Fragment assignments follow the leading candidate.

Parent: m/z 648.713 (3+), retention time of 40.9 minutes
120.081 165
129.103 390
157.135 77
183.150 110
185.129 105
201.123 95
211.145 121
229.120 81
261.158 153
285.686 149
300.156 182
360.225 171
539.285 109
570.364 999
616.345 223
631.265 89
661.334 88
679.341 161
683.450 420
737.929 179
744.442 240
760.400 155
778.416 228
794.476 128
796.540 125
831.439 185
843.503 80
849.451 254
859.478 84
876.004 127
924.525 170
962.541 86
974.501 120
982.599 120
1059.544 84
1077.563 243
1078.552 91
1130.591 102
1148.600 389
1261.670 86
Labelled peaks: y2 +NK = 261.16 | y3 +V = 360.23 | y5 +PI = 570.36 | y5++ = 285.69 | y6 +L = 683.45 | y7 +I = 796.54 | y9 +DA = 982.60 | b3 +EAV = 300.16 | b6 +EHI = 679.34 | b7 +V = 778.42 | b8 +A = 849.45 | b9 +L = 962.54 | b10 +D = 1077.56 | b10++ = 539.29 | b11 +A = 1148.60 | y1-H2O = 129.10 | b6-H2O = 661.33 | b7-H2O = 760.40 | b8-H2O = 831.44 | b10-H2O = 1059.54 | b11-H2O = 1130.59 | int AL-CO = 157.14 | int LP-CO = 183.15 | int AL = 185.13 | int VE-CO = 201.12 | int LP = 211.15 | int VE = 229.12
What it could be:
  EAVEHIVALDAILPIVNK | near certain, 99%
Formula: C89H150N22O26
From protein: Phosphate-binding protein (pstS, Q728X5)
Location: 96-113
Order taken from the database: E1-V3, E4-I6, P14-I15, N17-K18

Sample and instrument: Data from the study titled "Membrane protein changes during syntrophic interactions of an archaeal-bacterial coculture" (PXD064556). Species in the dataset: Nitratidesulfovibrio vulgaris str. Hildenborough and Methanococcus maripaludis S2. Experimental condition: material: whole cells; medium: CCMA medium, anaerobic, 37 °C; time: stationary phase. The digesting enzyme was trypsin. Which instrument and fragmentation? Orbitrap Exploris 480 and HCD.